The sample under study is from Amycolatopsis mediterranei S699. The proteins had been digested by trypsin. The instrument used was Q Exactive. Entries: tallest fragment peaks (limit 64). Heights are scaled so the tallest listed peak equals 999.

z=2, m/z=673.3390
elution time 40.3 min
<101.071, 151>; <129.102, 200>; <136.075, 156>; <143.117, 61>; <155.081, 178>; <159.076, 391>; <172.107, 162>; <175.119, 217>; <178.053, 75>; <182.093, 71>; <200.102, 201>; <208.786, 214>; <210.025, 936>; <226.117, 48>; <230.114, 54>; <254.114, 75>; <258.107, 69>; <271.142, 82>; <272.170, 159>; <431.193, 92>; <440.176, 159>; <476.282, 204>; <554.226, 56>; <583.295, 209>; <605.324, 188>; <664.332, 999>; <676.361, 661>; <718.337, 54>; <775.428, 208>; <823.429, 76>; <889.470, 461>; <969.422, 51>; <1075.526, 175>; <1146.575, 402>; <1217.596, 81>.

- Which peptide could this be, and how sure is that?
  QAAE[Carbamidomethyl]NVAESLTR
Match probability: 90%
Alternative assignments: -

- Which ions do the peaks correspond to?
  precursor-H2O++	664.33
y(6)+	676.36
y(8)+	889.47
y(10)+	1146.58
y(1)+	175.12
y(7)+	775.43
y(4)+	476.28
b(2)+	200.10
y(5)+	605.32
y(9)+	1075.53
a(2)+	172.11
b(4)-NH3+	440.18
a(1)+	101.07
b(3)+	271.14
y(11)+	1217.60
b(3)-NH3+	254.11
b(2)-H2O+	182.09
int(AE[Carbamidomethyl])	258.11
b(5)-NH3+	554.23
int(AE[Carbamidomethyl]-CO)	230.11

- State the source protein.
  Single-stranded DNA-binding protein (RAM_47675, A0A9R0UKH7), residues 62 to 73.

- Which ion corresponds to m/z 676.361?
  m/z 676.361 is assigned as y(6)+, that is, the last 6 residues (AESLTR), charge 1+.

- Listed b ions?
  b2 and b3.

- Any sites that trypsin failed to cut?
  None.